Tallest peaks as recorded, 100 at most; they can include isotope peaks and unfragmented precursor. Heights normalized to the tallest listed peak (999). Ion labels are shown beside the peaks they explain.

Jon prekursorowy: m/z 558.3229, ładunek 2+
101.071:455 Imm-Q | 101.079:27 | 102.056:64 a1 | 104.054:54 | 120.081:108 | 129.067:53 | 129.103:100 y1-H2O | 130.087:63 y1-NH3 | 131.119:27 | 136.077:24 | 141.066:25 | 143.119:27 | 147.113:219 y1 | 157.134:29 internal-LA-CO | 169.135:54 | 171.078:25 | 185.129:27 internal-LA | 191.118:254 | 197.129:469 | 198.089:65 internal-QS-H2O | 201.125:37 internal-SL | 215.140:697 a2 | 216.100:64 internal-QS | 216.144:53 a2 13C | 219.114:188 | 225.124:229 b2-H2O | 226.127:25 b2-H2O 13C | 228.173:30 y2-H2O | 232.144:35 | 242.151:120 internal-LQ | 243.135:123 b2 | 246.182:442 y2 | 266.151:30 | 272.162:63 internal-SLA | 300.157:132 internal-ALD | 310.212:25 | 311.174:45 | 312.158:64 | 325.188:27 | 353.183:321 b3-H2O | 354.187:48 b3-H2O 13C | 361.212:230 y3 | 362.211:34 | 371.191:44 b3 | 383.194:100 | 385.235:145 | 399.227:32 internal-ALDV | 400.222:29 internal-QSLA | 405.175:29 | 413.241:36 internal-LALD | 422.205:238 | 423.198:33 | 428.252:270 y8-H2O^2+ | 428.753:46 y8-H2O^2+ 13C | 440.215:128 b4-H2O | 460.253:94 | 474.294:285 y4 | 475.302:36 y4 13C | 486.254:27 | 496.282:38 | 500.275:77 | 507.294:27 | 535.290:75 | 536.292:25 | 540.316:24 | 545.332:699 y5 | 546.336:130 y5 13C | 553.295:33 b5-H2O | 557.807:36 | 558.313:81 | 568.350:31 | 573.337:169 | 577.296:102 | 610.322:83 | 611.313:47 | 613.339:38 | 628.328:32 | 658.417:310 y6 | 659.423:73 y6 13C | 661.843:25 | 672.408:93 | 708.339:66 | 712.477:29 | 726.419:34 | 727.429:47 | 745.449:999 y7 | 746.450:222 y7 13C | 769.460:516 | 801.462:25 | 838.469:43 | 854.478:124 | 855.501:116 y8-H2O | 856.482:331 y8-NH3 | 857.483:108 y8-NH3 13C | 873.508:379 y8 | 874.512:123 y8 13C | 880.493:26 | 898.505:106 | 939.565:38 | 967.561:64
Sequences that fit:
1) ELQSLALDVK, 99%
Monoisotopic mass: 1114.6234 Da
Share of listed intensity explained: 65%
Protein match: DNA-directed RNA polymerase subunit beta (rpoB, A0A1M6LZP6)
Residues: 1062-1071
Measured neutral mass: 1114.631 Da
Order not shown by the fragments: E1-L2
Another precursor seems to contribute: IVRDELAGLMGGTQSK (3+), giving 577.296 -> y6; 708.339 -> y7; 726.419 -> b6; 854.478 -> b8; 967.561 -> b9

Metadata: The sample analysed here came from Desulfofundulus sp. TPOSR. Cell pellets sonicated in Tris-HCl, reduced (DTT), denatured (urea), alkylated (acrylamide), protein aggregation capture on magnetic beads, trypsin digestion, C8 cleanup; nanoLC C18 50 min gradient, Orbitrap Exploris 480 MS/MS, label-free quantification. Sample conditions: strain: TPOSR (DSM 110707); genome: GCF_011393055.1; material: cells; treatment: lactate (20 mM) as electron donor; time: mid-exponential phase. Enzymatic digestion was performed using trypsin. Instrument = Orbitrap Exploris 480; fragmentation = HCD.